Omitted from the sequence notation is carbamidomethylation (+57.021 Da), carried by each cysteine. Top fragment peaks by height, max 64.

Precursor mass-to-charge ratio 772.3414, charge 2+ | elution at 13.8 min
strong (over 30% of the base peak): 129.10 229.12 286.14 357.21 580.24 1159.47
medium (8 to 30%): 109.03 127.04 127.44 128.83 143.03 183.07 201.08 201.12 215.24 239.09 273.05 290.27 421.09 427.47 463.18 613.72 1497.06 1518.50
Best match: VEGVPAHCHCYKS
How sure: fairly confident
Modifications: only the fixed ones
Calculated monoisotopic mass: 1542.6708 Da
Intensity explained: 42%
Bonds covered: 3 of 12
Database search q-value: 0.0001
Neutral mass: 1542.668 Da
Order not shown by the fragments: V1-E2, P5-S13
Peak labels:
201.12: a2
229.12: b2
286.14: b3
580.24: y9^2+
1159.47: y9

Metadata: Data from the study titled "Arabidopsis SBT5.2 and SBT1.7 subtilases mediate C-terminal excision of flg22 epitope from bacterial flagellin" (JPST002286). Proteolytic enzyme: trypsin. Tandem mass spectra were obtained on Q Exactive by means of HCD fragmentation.